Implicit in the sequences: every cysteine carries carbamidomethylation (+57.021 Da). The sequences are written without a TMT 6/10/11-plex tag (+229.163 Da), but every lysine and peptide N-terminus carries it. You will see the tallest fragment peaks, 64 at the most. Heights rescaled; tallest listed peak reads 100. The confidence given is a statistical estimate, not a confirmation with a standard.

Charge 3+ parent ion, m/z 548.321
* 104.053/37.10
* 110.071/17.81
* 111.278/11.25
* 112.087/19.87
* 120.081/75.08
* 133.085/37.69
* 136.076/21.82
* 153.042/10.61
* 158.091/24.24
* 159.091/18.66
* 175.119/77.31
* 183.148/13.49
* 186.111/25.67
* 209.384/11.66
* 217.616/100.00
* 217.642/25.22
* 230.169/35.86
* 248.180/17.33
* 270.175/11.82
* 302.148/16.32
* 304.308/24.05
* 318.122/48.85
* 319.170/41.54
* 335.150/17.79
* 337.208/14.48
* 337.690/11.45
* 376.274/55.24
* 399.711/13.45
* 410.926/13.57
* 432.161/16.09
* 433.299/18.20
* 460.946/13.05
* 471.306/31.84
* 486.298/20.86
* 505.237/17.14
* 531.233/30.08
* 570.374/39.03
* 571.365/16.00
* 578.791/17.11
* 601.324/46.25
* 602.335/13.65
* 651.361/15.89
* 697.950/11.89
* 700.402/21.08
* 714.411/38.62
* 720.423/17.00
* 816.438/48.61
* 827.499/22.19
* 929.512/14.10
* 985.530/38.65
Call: AAVVMDLIDLTPR - 0.99
Mods: only the fixed ones
Bond coverage: 7 of 12
Precursor neutral mass: 1641.941 Da
Residues the ladder does not order: A1-V3, M5-D6, L10-P12
Peak assignments:
* 104.053/37.10 "immonium M"
* 110.071/17.81 "?"
* 111.278/11.25 "?"
* 112.087/19.87 "immonium R-NH3"
* 120.081/75.08 "?"
* 133.085/37.69 "?"
* 136.076/21.82 "?"
* 153.042/10.61 "?"
* 158.091/24.24 "y1-NH3"
* 159.091/18.66 "?"
* 175.119/77.31 "y1"
* 183.148/13.49 "?"
* 186.111/25.67 "?"
* 209.384/11.66 "?"
* 217.616/100.00 "?"
* 217.642/25.22 "?"
* 230.169/35.86 "cleaved tag"
* 248.180/17.33 "?"
* 270.175/11.82 "?"
* 302.148/16.32 "?"
* 304.308/24.05 "?"
* 318.122/48.85 "?"
* 319.170/41.54 "?"
* 335.150/17.79 "?"
* 337.208/14.48 "?"
* 337.690/11.45 "?"
* 376.274/55.24 "?"
* 399.711/13.45 "?"
* 410.926/13.57 "?"
* 432.161/16.09 "?"
* 433.299/18.20 "?"
* 460.946/13.05 "?"
* 471.306/31.84 "b3"
* 486.298/20.86 "y4"
* 505.237/17.14 "?"
* 531.233/30.08 "?"
* 570.374/39.03 "b4"
* 571.365/16.00 "?"
* 578.791/17.11 "?"
* 601.324/46.25 "y5"
* 602.335/13.65 "?"
* 651.361/15.89 "?"
* 697.950/11.89 "?"
* 700.402/21.08 "?"
* 714.411/38.62 "y6"
* 720.423/17.00 "?"
* 816.438/48.61 "b6"
* 827.499/22.19 "y7"
* 929.512/14.10 "b7"
* 985.530/38.65 "?"

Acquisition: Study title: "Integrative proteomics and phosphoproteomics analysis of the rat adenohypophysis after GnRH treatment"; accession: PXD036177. organism=Rattus norvegicus. Recorded for this sample: material: adenohypophysis; multiplexed conditions: negative control and GnRH (gonadorelin) treated. Digestion protease: trypsin. The instrument in this experiment was Q Exactive HF; ions were fragmented by HCD.